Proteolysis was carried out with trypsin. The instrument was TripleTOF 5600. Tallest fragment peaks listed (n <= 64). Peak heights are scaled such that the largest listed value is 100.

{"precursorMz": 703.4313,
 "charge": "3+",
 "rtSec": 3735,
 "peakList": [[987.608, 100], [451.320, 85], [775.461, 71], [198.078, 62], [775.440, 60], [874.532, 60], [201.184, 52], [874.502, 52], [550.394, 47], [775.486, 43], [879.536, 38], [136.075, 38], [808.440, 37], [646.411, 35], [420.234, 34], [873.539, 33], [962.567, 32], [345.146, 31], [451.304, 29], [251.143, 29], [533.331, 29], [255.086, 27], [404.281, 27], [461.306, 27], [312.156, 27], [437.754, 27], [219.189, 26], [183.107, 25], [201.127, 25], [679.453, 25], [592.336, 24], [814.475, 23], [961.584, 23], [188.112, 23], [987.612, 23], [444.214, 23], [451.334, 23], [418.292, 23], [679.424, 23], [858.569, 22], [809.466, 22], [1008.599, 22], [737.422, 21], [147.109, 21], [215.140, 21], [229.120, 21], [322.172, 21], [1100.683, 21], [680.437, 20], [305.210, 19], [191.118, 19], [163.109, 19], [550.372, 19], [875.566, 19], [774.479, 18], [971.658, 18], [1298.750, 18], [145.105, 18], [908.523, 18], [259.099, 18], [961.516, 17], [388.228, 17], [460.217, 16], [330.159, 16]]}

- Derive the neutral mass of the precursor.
  2107.272 Da, i.e. (m/z − 1.00728) × 3.

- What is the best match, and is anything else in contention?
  {"[iTRAQ8plex]-DILEVLIESLEVK[iTRAQ8plex]": 0.99}

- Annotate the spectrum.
  420.234: b1, 451.320: y1, 533.331: b2, 550.394: y2, 646.411: b3, 679.424: y3, 775.440: b4, 775.486: y4-NH3, 874.532: b5, 879.536: y5, 987.608: b6, 1008.599: y6, 1100.683: b7, 1298.750: b9-H2O

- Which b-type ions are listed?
  b1, b2, b3, b4, b5, b6 and b7.

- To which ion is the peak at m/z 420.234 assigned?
  You are looking at b1 at m/z 420.234, which corresponds to the first residue (D), charge 1+.